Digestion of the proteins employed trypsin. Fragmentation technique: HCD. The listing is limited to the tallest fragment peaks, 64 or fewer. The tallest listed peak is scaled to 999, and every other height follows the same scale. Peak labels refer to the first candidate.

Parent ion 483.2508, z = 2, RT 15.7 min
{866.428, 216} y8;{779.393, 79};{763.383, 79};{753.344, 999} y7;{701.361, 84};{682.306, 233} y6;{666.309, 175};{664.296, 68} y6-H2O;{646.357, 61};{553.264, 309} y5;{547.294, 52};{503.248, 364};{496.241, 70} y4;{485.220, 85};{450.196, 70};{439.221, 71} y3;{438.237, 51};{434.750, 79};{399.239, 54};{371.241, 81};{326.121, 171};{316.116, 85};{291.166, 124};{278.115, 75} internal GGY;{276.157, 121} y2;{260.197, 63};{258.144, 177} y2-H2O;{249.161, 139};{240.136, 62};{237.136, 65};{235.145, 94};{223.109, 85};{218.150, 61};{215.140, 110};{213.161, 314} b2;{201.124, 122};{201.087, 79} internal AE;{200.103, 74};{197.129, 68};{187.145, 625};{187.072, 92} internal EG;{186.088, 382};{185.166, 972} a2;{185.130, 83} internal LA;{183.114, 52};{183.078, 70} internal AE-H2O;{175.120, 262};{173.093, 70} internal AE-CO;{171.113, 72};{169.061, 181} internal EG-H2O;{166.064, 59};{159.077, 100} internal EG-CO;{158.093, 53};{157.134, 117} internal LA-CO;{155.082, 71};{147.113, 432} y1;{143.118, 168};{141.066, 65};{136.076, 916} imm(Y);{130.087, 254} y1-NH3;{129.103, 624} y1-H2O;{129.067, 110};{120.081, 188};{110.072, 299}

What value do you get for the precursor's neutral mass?
Neutral mass: 964.487 Da; formula: (m/z − 1.00728) × 2.

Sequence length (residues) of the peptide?
Length: 9 residues.

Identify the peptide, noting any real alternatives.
{"VLAEGGYEK": "98%"}

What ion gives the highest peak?
m/z 753.344 = y7; the last 7 residues (AEGGYEK), charge 1+.